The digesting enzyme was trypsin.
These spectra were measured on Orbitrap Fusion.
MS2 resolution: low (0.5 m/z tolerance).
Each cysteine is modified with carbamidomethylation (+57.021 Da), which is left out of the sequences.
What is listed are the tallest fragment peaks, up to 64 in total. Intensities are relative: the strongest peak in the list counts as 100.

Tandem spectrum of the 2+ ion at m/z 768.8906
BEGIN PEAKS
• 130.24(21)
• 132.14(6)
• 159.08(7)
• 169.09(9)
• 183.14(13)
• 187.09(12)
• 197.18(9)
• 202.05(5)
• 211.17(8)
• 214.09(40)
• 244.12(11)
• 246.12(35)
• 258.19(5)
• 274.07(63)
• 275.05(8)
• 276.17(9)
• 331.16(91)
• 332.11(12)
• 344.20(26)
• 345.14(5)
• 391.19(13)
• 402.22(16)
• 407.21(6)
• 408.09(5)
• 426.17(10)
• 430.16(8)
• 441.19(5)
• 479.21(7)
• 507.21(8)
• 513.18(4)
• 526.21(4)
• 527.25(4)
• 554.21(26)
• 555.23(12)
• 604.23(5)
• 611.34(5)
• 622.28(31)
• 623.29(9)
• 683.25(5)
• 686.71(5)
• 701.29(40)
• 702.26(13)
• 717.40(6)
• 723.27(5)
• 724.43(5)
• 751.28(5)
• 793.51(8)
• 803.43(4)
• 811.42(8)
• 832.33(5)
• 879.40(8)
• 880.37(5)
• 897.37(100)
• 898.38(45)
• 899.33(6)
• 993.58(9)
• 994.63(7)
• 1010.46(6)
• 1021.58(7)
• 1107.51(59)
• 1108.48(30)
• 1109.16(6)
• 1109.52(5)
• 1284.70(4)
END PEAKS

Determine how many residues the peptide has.
It contains 13 residues.

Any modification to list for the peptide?
No, nothing to report.

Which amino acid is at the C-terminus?
That is lysine (K).

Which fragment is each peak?
276.17 (y2); 391.19 (y3); 554.21 (y4); 701.29 (y5); 897.37 (y7); 1010.46 (y8); 1107.51 (y9); 274.07 (b2); 331.16 (b3); 430.16 (b4); 527.25 (b5); 258.19 (y2-H2O); 683.25 (y5-H2O); 879.40 (y7-H2O); 622.28 (b6-H2O); 246.12 (a2); 402.22 (a4); 159.08 (W immonium); 555.23 (y4 isotope); 623.29 (b6-H2O isotope); 702.26 (y5 isotope); 898.38 (y7 isotope); 1108.48 (y9 isotope)

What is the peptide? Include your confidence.
SWGVPIPVFYDEK
Certainty: 0.99
Close rivals: none close

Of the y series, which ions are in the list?
y2, y3, y4, y5, y7, y8 and y9.

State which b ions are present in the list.
b2, b3, b4 and b5.

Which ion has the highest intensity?
m/z 897.37 represents y7, namely the last 7 residues (PVFYDEK), charge 1+.